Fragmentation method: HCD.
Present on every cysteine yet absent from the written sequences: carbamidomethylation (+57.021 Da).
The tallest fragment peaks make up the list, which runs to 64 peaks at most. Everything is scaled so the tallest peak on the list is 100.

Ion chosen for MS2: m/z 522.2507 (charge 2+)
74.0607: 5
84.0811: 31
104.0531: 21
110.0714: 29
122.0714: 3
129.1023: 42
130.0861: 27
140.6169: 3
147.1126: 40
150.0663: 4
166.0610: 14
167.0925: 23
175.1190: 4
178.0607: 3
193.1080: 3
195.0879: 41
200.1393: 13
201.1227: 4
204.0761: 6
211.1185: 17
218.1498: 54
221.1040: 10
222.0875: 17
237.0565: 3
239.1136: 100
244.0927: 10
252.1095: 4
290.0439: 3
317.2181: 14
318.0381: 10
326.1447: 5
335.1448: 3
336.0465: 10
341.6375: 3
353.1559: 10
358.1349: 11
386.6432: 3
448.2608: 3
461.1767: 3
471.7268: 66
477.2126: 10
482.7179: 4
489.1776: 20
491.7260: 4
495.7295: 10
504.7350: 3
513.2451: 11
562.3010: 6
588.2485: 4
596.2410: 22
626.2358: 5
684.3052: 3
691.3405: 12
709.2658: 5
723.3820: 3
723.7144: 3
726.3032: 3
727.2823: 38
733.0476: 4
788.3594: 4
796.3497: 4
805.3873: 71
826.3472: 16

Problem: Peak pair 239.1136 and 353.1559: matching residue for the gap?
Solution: The difference is 114.0423, which corresponds to asparagine (N), residue mass 114.0429.

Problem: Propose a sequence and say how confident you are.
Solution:
1. THNENMVAK [99%]

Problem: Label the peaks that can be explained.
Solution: 147.1126 is y1+ | 218.1498 is y2+ | 317.2181 is y3+ | 448.2608 is y4+ | 562.3010 is y5+ | 691.3405 is y6+ | 805.3873 is y7+ | 471.7268 is y8++ | 239.1136 is b2+ | 353.1559 is b3+ | 596.2410 is b5+ | 727.2823 is b6+ | 826.3472 is b7+ | 129.1023 is y1-H2O+ | 130.0861 is y1-NH3+ | 200.1393 is y2-H2O+ | 201.1227 is y2-NH3+ | 788.3594 is y7-NH3+ | 221.1040 is b2-H2O+ | 335.1448 is b3-H2O+ | 709.2658 is b6-H2O+ | 74.0607 is a1+ | 211.1185 is a2+ | 513.2451 is precursor-H2O++ | 244.0927 is int NE | 252.1095 is int HN | 358.1349 is int NEN | 489.1776 is int NENM | 84.0811 is imm K-NH3 | 104.0531 is imm M | 110.0714 is imm H

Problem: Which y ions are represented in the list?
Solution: y1, y2, y3, y4, y5, y6, y7 and y8.

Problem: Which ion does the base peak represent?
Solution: The identity of the m/z 239.1136 peak is b2+: the first 2 residues (TH), charge 1+.